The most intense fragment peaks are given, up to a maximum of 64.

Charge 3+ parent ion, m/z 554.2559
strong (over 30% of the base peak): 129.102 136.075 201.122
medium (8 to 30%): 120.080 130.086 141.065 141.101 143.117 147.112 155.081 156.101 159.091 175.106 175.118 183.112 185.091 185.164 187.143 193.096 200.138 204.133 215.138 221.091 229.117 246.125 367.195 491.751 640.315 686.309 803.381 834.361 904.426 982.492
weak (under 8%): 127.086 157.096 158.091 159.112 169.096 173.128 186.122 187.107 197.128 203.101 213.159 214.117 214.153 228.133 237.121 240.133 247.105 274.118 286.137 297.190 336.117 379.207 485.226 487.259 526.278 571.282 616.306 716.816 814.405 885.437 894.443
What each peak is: 120.080 is imm(F) | 129.102 is y1-18 | 130.086 is y1-17 | 136.075 is imm(Y) | 147.112 is y1 | 201.122 is a2 | 229.117 is b2 | 286.137 is b3 | 297.190 is int. PAK | 336.117 is int. GYD | 491.751 is y8^2+ | 686.309 is y5 | 716.816 is y12^2+ | 814.405 is y6 | 885.437 is y7 | 982.492 is y8
Proposed peptide: DIGYDDPAKGFD(+57.02)YK
Match probability: 0.45
Alternatives: none close

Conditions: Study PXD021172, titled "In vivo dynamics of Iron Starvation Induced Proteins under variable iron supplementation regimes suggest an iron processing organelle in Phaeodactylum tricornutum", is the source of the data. This sample is of Phaeodactylum tricornutum origin. Conditions of this sample: material: cells. Digestion was done with trypsin. Spectrometer: Q Exactive Plus.